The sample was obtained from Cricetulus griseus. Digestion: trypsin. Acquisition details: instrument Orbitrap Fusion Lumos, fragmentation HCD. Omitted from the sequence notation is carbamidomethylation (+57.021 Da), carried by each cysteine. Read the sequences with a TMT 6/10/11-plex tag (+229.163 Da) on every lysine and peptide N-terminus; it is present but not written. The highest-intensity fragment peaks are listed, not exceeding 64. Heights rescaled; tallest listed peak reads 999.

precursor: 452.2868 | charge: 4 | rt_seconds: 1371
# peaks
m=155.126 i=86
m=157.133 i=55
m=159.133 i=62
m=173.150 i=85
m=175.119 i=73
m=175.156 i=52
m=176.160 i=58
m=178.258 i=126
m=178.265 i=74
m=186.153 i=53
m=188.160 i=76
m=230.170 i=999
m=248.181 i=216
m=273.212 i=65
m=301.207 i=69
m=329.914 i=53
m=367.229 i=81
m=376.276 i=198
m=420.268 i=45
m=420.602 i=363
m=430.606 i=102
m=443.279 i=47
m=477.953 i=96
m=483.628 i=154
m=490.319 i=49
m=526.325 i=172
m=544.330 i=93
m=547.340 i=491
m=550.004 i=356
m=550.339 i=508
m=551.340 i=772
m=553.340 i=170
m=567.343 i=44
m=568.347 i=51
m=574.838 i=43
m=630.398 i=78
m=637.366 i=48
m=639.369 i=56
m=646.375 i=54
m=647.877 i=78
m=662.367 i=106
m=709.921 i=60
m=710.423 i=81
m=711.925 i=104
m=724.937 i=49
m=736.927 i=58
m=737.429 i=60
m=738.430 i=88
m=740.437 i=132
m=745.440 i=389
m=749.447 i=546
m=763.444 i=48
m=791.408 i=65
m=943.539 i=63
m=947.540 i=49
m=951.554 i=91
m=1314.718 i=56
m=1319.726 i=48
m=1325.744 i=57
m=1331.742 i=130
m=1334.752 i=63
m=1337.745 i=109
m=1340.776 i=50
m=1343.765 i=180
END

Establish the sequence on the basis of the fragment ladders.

The uncharged mass of the precursor at m/z 452.2868 (4+) is 1805.118 Da.

y-ion ladder, read starting at the C-terminus, from H2O plus a proton (19.018):
y1 376.276: +357.258 = K(+229.16)
y2 490.319: +114.043 = N
y3 547.340: +57.021 = G
y4 662.367: +115.027 = D
y5 791.408: +129.041 = E
Last y ion to MH+: 1014.72 = a gap (residues unknown)

Together the steps give <1014.72>EDGNK, with each open stretch written as its mass.

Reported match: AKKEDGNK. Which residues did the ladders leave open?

- (+229.16)-AK(+229.16)K(+229.16): calculated 1014.716, observed 1014.72
Calculated mass 1805.118 Da; observed 1805.118 Da.

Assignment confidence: 0.99
Annotation: 230.170 (cleaved tag), 273.212 (a1), 301.207 (b1), 376.276 (y1), 420.602 (b5^3+), 490.319 (y2), 547.340 (y3), 574.838 (y6^2+), 630.398 (b5^2+), 662.367 (y4), 791.408 (y5)